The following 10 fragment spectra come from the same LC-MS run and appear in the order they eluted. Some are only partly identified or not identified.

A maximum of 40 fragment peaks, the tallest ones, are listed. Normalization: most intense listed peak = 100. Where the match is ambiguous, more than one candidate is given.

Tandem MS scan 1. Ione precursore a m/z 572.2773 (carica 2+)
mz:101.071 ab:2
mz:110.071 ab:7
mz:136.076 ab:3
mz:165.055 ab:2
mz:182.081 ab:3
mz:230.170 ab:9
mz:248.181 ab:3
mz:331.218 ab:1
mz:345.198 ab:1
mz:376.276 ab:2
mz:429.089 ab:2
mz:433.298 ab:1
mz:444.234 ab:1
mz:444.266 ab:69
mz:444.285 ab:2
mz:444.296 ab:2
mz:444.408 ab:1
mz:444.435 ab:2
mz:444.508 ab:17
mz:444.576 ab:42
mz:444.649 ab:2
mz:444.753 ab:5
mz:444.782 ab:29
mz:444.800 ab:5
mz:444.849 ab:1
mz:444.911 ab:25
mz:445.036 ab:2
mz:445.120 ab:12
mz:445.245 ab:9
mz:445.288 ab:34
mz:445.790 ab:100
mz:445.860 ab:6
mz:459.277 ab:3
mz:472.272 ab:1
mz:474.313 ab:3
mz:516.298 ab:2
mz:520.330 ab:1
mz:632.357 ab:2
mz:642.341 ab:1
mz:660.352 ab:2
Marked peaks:
  101.071 immonium Q
  136.076 immonium Y
  182.081 y1+
  230.170 tag ion
  331.218 b1+
  459.277 b2+
  516.298 b3+
  632.357 a5+
  642.341 b5-H2O+
  660.352 b5+
Peptide matches:
#1 [TMT6plex]-TQGGSQSSY, medium, 75%
Measured neutral mass: 1142.540 Da

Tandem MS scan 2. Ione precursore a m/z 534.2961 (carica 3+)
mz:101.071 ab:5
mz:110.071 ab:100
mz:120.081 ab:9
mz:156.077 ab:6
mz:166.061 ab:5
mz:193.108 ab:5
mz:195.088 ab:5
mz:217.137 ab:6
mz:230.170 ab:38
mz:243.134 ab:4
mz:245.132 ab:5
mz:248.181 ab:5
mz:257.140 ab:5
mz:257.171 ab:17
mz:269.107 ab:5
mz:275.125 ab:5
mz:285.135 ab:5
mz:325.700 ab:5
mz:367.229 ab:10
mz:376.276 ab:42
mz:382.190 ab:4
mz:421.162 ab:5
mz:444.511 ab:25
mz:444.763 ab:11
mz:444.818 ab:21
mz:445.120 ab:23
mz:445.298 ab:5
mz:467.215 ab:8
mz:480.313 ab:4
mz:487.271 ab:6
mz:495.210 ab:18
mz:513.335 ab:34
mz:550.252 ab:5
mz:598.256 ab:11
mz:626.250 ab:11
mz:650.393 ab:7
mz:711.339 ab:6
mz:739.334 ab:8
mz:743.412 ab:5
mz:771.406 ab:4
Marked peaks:
  110.071 immonium H
  120.081 immonium F
  195.088 b2+
  217.137 internal-MI-CO
  230.170 tag ion
  245.132 internal-MI
  257.140 internal-HF-CO
  257.171 y2++
  275.125 internal-HH
  285.135 internal-HF
  325.700 y3++
  376.276 y1+
  467.215 a4+
  495.210 b4+
  513.335 y2+
  598.256 a5+
  626.250 b5+
  650.393 y3+
  711.339 a6+
  739.334 b6+
Peptide matches:
#1 GHFH[Oxidation]MIVIHHK[TMT6plex], fairly high, 85%
#2 GH[Oxidation]FHMIVIHHK[TMT6plex], very low, 5%
#3 GHFHM[Oxidation]IVIHHK[TMT6plex], very low, 5%
The fragments leave the site open.
Chemical formula: C71[13C]4H114N21[15N]O15S; Error: +0.3 ppm; Bond coverage: 7 of 10; Organism: Homo sapiens; Measured neutral mass: 1599.866 Da

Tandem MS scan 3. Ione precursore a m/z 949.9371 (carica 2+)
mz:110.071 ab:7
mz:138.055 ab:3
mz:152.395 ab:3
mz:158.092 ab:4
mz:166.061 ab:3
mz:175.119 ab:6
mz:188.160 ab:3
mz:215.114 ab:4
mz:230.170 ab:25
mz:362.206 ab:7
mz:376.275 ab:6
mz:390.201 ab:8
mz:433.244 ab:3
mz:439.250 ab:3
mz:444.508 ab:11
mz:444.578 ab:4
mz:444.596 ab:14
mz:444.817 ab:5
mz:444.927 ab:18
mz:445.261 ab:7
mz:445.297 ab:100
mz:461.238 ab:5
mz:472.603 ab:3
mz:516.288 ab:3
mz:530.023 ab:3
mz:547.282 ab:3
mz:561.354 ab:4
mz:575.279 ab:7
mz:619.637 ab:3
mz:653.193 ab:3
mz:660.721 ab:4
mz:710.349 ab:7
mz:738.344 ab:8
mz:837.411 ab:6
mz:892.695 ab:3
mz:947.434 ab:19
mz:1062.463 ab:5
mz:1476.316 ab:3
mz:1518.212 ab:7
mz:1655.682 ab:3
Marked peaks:
  158.092 y1-NH3+
  175.119 y1+
  215.114 y2-NH3+
  230.170 tag ion
  362.206 a1+
  390.201 b1+
  433.244 a2+
  461.238 b2+
  516.288 y5+
  547.282 a3+
  575.279 b3+
  710.349 a4+
  738.344 b4+
  837.411 b5+
  947.434 y9+
  1062.463 y10+
Peptide matches:
#1 [TMT6plex]-C[Carbamidomethyl]ANYVN[Deamidated]GNMENAVGR, fairly high, 90%
Chemical formula: C74[13C]4H124N23[15N]O27S2; Error: -0.9 ppm; Bond coverage: 8 of 14; Organism: Homo sapiens; Measured neutral mass: 1897.860 Da

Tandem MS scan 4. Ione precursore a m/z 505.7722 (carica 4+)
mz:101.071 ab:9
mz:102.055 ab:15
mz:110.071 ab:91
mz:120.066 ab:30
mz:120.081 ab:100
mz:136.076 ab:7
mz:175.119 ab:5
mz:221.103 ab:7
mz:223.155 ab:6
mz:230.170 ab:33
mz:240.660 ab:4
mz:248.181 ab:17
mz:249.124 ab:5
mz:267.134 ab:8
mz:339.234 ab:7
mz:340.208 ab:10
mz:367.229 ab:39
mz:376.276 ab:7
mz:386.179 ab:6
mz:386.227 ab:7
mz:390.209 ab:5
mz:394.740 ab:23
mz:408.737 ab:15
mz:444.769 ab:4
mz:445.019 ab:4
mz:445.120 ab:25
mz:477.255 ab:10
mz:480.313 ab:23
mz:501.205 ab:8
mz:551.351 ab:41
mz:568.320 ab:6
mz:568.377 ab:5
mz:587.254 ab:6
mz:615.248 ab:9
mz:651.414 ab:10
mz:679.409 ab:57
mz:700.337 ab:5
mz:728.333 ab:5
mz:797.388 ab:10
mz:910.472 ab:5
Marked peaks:
  101.071 immonium Q
  102.055 y1-H2O+
  110.071 immonium H
  120.066 y1+
  120.081 immonium F
  230.170 tag ion
  240.660 b2++
  249.124 y2-H2O+
  267.134 y2+
  339.234 a1+
  340.208 b4++
  367.229 b1+
  386.179 internal-NDR
  408.737 b5++
  480.313 b2+
  551.351 b3+
  651.414 a4+
  679.409 b4+
Peptide matches:
#1 [TMT6plex]-HLAQHLNNDRNPLFT picked at isotope +1, low, 50%
#2 [TMT6plex]-HLAQHLNNDRN[Deamidated]PLFT, very low, 15%
#3 [TMT6plex]-HLAQHLN[Deamidated]NDRNPLFT, very low, 15%
#4 [TMT6plex]-HLAQHLNN[Deamidated]DRNPLFT, very low, 5%
Organism: Homo sapiens; Measured neutral mass: 2019.060 Da (M+1 peak)

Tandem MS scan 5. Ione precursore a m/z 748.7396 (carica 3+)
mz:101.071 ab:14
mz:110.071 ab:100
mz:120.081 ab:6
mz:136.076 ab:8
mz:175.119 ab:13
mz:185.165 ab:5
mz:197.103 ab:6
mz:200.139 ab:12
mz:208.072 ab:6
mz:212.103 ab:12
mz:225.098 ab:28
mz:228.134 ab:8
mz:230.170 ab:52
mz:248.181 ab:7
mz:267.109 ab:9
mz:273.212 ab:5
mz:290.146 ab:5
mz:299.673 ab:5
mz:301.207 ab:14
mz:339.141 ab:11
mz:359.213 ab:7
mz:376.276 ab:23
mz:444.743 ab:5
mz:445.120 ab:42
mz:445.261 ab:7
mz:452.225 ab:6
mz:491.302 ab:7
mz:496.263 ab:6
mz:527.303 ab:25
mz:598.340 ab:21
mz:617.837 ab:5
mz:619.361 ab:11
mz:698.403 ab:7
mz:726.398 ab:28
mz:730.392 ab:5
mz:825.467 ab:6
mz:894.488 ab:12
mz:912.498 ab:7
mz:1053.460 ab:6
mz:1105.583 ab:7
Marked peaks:
  101.071 immonium Q
  120.081 immonium F
  230.170 tag ion
  273.212 a1+
  301.207 b1+
  376.276 y1+
  491.302 y2+
  527.303 b3+
  598.340 b4+
  619.361 y3+
  698.403 a5+
  726.398 b5+
  730.392 y4-NH3+
  825.467 b6+
  894.488 y5+
  912.498 b7+
  1105.583 y7+
Peptide matches:
#1 [TMT6plex]-APEAQVSVQPNFQQDK[TMT6plex], high, 99%
Chemical formula: C93[13C]8H160N24[15N]2O31; Error: +0.8 ppm; Bond coverage: 11 of 15; Organism: Homo sapiens; Measured neutral mass: 2243.197 Da

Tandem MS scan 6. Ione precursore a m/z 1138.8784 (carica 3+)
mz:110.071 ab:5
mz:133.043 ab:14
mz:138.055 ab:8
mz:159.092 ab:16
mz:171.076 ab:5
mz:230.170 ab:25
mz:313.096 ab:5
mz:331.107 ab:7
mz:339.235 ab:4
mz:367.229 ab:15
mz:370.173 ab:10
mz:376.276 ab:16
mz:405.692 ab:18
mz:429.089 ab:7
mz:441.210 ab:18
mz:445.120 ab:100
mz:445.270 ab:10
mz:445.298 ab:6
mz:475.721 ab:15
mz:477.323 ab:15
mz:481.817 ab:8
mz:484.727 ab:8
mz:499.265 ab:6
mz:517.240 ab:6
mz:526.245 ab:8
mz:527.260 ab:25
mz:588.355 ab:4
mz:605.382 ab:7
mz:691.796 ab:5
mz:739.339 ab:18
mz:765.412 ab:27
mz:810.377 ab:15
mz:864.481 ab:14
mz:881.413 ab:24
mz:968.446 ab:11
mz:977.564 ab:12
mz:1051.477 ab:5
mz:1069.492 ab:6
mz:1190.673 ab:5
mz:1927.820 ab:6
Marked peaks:
  110.071 immonium H
  133.043 immonium C(cam)
  159.092 immonium W
  230.170 tag ion
  339.235 a1+
  367.229 b1+
  370.173 b4++
  376.276 y1+
  405.692 b5++
  441.210 b6++
  475.721 b7-H2O++
  477.323 y2+
  484.727 b7++
  499.265 a2+
  526.245 b8-H2O++
  527.260 b2+
  588.355 y3-NH3+
  605.382 y3+
  739.339 b4+
  765.412 y4+
  810.377 b5+
  864.481 y5+
  881.413 b6+
  968.446 b7+
  977.564 y6+
  1051.477 b8-H2O+
  1069.492 b8+
  1190.673 y9+
Peptide matches:
#1 [TMT6plex]-HC[Carbamidomethyl]PDAASTC[Carbamidomethyl]STLWC[Carbamidomethyl]TGTSGGVLVC[Carbamidomethyl]QTK[TMT6plex] picked at isotope +2, high, 99%
Chemical formula: C136[13C]8H232N38[15N]2O47S4; Bond coverage: 14 of 26; Organism: Homo sapiens; Measured neutral mass: 3413.613 Da (M+2 peak)

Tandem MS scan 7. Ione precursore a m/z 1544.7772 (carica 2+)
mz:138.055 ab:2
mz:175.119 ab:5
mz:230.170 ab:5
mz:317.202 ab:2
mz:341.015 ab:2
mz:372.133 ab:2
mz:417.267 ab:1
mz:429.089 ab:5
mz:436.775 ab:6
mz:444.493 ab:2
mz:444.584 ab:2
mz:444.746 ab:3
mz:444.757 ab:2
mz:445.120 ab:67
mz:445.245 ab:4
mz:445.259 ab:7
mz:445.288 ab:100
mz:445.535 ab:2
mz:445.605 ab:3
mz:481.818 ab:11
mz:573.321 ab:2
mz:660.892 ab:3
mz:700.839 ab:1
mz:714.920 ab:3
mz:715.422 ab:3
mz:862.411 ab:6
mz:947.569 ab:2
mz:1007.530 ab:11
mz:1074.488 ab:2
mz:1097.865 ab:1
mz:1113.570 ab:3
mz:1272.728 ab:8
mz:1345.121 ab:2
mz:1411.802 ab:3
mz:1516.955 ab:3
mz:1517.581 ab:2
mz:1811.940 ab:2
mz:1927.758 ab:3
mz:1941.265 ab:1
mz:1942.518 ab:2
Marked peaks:
  175.119 y1+
  230.170 tag ion
  317.202 b1+
  417.267 a2+
  445.259 b2+
  573.321 b3+
  714.920 y13++
  715.422 y13++ iso1
  862.411 b6+
  947.569 y9+
  1007.530 y18++
  1074.488 b8+
  1113.570 y20++
  1272.728 y12+
  1411.802 y13-NH3+
Peptide matches:
#1 [TMT6plex]-SQQSSDPDPNC[Carbamidomethyl]VDRPVEGYLAVAVVR picked at isotope +1, fairly high, 90%
Chemical formula: C128[13C]4H212N37[15N]O45S; Bond coverage: 9 of 25; Organism: Homo sapiens; Measured neutral mass: 3087.540 Da (M+1 peak)

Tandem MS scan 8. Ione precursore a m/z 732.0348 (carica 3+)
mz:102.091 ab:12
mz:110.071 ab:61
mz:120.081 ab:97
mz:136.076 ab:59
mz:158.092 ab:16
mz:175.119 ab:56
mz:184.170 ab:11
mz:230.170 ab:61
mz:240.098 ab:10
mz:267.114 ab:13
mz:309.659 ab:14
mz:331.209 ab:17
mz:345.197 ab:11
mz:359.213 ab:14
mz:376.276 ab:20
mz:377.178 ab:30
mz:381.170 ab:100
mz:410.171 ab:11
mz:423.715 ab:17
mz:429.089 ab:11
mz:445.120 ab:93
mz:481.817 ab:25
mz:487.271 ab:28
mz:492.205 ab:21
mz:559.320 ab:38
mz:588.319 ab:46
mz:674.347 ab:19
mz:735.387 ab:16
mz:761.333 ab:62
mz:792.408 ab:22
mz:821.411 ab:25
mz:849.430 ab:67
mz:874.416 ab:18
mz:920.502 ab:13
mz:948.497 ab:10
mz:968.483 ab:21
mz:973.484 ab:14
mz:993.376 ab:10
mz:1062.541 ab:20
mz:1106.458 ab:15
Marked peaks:
  120.081 immonium F
  136.076 immonium Y
  158.092 y1-NH3+
  175.119 y1+
  230.170 tag ion
  331.209 y3+
  359.213 b1+
  410.171 internal-FFD
  487.271 b2+
  559.320 y5+
  588.319 b3+
  674.347 y6+
  735.387 b4+
  792.408 b5+
  821.411 y7+
  849.430 b6+
  920.502 a7+
  948.497 b7+
  968.483 y8+
  1062.541 b8+
Peptide matches:
#1 [TMT6plex]-EQTFGGVNYFFDVEVGR picked at isotope +1, high, 99%
Chemical formula: C98[13C]4H146N23[15N]O30; Bond coverage: 14 of 16; Organism: Homo sapiens; Measured neutral mass: 2193.083 Da (M+1 peak)

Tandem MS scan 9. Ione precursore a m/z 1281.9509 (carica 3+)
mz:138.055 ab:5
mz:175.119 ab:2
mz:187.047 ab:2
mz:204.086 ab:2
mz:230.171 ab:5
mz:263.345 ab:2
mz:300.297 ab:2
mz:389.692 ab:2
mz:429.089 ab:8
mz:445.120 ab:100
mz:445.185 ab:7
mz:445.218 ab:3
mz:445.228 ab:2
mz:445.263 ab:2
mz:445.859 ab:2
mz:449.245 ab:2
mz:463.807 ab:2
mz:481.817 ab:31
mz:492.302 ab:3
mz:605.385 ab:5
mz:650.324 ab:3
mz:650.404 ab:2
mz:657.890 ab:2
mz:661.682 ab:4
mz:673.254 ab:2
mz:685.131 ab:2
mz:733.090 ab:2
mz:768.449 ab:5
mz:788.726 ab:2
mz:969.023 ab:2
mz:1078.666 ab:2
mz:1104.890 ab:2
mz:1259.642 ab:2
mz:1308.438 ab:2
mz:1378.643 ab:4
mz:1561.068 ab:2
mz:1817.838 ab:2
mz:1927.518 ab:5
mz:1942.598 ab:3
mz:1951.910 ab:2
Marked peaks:
  175.119 y1+
  230.171 tag ion
  492.302 b2+
  605.385 b3+
  650.324 y5+
  768.449 b4+
  1378.643 y12+
Peptide matches:
#1 [TMT6plex]-YVLYPNNFQFQYDVSSAAQPGC[Carbamidomethyl]SVLDEAFQR picked at isotope +1, low, 60%
Measured neutral mass: 3842.831 Da (M+1 peak)

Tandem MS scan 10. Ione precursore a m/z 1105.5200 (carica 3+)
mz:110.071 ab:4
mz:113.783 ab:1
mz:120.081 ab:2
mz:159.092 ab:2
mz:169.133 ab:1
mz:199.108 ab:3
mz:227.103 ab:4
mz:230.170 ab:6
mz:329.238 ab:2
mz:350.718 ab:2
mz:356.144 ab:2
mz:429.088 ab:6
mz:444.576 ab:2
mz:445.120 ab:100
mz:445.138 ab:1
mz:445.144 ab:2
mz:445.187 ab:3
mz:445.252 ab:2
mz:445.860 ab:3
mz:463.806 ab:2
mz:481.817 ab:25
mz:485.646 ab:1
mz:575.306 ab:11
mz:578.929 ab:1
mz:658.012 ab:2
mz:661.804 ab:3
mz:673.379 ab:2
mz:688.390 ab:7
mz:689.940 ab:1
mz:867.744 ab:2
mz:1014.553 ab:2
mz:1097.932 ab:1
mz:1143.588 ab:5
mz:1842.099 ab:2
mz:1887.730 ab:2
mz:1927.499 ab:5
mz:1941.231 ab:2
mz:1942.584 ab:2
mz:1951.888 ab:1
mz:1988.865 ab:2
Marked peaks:
  120.081 immonium F
  159.092 immonium W
  230.170 tag ion
  329.238 b1+
  575.306 b3+
  688.390 b4+
  1014.553 b7+
  1143.588 b8+
Peptide matches:
#1 [TMT6plex]-VMDLPTQEPALGTTC[Carbamidomethyl]YASGWGSIEPEEF, low, 60%
Measured neutral mass: 3313.538 Da

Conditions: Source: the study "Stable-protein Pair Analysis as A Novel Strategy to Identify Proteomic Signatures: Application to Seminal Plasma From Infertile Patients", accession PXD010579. The sample is from Homo sapiens. Sample details: material: seminal plasma. The peptides result from digestion with trypsin. Spectra were acquired by HCD fragmentation; the instrument was LTQ Orbitrap Velos.